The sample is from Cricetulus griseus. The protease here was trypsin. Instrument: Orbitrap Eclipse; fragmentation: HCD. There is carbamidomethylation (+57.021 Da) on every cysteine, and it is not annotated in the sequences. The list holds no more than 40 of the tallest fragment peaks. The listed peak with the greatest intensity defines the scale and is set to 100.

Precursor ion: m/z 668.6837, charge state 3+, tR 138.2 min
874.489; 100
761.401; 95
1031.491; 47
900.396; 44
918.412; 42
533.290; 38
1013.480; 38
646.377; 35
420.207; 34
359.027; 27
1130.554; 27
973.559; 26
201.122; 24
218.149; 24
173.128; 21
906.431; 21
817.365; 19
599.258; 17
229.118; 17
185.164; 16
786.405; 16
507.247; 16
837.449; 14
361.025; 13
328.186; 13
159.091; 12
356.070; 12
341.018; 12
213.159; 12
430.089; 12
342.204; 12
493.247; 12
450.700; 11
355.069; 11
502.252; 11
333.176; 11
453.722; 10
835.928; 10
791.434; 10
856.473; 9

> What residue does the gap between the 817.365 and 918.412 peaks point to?
The difference is 101.047, which corresponds to threonine (T), residue mass 101.048.

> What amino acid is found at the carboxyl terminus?
Lysine, K.

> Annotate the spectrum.
218.149: y(2) +AK, 333.176: y(3) +D, 420.207: y(4) +S, 533.290: y(5) +L, 646.377: y(6) +I, 761.401: y(7) +D, 874.489: y(8) +I, 973.559: y(9) +V, 599.258: b(5), 817.365: b(7) +FA, 918.412: b(8) +T, 1031.491: b(9) +L, 1130.554: b(10) +V, 201.122: y(2)-NH3, 856.473: y(8)-H2O, 900.396: b(8)-H2O, 450.700: b(8)-H2O++, 1013.480: b(9)-H2O, 507.247: b(9)-H2O++, 185.164: internal LV-CO, 213.159: internal LV, 229.118: internal ID, 328.186: internal VID

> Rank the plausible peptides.
FNAHEFATLVIDILSDAK
Match confidence: 0.99
Alternatives: none found

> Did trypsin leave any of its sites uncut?
It has none.